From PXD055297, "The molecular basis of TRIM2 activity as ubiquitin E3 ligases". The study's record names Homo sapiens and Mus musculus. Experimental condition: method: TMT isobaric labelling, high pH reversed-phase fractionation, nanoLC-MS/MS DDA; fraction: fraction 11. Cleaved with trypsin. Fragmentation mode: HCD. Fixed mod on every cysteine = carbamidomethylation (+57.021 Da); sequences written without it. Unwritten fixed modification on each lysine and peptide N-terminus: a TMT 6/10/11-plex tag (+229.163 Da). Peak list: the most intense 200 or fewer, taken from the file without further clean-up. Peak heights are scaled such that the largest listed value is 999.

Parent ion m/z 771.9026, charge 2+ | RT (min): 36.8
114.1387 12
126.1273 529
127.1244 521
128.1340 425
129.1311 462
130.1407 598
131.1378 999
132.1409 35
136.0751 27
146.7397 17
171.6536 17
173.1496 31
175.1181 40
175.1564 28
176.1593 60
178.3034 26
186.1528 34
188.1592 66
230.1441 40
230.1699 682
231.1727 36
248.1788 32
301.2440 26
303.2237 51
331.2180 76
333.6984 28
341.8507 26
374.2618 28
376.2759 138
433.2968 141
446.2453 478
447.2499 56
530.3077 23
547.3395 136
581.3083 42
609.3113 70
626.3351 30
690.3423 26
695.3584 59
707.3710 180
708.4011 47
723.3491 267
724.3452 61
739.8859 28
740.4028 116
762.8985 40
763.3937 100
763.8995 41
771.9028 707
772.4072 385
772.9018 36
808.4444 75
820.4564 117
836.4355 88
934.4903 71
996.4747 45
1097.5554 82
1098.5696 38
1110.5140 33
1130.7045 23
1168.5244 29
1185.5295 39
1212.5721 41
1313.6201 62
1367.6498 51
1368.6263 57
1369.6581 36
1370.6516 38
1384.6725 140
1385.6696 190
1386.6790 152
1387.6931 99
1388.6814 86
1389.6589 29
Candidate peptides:
1. TDYNLCNGK (99%)
Monoisotopic mass: 1541.7914 Da; Precursor mass error: -0.5 ppm; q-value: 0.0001; Measured neutral mass: 1541.791 Da; Order not shown by the fragments: none
Matched peaks:
  126.1273 tag reporter
  127.1244 tag reporter
  128.1340 tag reporter
  129.1311 tag reporter
  130.1407 tag reporter
  131.1378 tag reporter
  132.1409 tag reporter isotope
  136.0751 Imm-Y
  230.1699 cleaved tag
  231.1727 cleaved tag isotope
  303.2237 a1
  331.2180 b1
  376.2759 y1
  433.2968 y2
  446.2453 b2
  447.2499 b2 isotope
  530.3077 y3-NH3
  547.3395 y3
  581.3083 a3
  609.3113 b3
  690.3423 y4-NH3
  695.3584 a4
  707.3710 y4
  723.3491 b4
  762.8985 p-H2O(2+)
  763.3937 p-NH3(2+)
  763.8995 p-NH3(2+) isotope
  771.9028 p(2+)
  772.4072 p(2+) isotope
  772.9018 p(2+) 2nd isotope
  808.4444 a5
  820.4564 y5
  836.4355 b5
  934.4903 y6
  996.4747 b6
  1097.5554 y7
  1110.5140 b7